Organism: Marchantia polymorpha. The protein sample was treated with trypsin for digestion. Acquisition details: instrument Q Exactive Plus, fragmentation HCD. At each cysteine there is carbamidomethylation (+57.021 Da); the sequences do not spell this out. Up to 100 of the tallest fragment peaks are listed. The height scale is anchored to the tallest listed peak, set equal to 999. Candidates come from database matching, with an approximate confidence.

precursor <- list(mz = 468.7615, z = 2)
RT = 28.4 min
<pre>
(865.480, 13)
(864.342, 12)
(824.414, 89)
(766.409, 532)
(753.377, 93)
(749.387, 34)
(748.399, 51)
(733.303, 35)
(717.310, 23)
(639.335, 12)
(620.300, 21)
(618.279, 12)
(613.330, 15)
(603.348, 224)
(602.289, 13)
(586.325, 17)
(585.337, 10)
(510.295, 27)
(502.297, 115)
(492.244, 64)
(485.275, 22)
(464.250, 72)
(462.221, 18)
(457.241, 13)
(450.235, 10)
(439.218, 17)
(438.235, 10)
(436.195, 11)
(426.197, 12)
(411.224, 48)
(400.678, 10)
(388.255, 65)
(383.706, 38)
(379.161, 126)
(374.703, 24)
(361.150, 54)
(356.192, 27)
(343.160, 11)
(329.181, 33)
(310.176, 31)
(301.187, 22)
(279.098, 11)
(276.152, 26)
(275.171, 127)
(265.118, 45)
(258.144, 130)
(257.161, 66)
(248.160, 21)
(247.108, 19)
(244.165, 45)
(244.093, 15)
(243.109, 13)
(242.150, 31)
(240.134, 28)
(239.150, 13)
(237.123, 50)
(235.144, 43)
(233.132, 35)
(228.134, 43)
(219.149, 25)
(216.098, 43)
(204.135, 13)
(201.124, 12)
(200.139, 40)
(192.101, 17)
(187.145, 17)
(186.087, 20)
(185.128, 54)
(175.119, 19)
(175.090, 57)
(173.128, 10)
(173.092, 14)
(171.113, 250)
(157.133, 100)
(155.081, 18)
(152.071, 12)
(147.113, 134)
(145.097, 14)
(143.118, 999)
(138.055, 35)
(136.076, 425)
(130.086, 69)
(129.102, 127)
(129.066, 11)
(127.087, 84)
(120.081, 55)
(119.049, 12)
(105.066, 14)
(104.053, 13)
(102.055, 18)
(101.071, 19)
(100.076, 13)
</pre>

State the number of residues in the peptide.
It contains 8 residues.

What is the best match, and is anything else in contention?
AVYTNIQK
Posterior probability: 99%
Other contenders: none

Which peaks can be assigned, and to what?
| m/z | ion |
|---|---|
| 101.071 | imm Q |
| 129.102 | y1-H2O |
| 130.086 | y1-NH3 |
| 136.076 | imm Y |
| 143.118 | a2 |
| 147.113 | y1 |
| 171.113 | b2 |
| 200.139 | NI-CO internal |
| 216.098 | TN internal |
| 228.134 | NI internal |
| 237.123 | YT-CO internal |
| 242.150 | IQ internal |
| 247.108 | YT-H2O internal |
| 257.161 | y2-H2O |
| 258.144 | y2-NH3 |
| 265.118 | YT internal |
| 275.171 | y2 |
| 329.181 | TNI internal |
| 356.192 | NIQ internal |
| 361.150 | YTN-H2O internal |
| 374.703 | y6-H2O 2+ |
| 379.161 | YTN internal |
| 383.706 | y6 2+ |
| 388.255 | y3 |
| 457.241 | TNIQ internal |
| 485.275 | y4-NH3 |
| 492.244 | YTNI internal |
| 502.297 | y4 |
| 585.337 | y5-H2O |
| 603.348 | y5 |
| 748.399 | y6-H2O |
| 749.387 | y6-NH3 |
| 766.409 | y6 |
| 865.480 | y7 |

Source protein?
Calcium-transporting ATPase (Mp_6g04050, A0AAF6BNC2), residues 793 to 800; the same sequence is also encoded elsewhere (other genes: 3).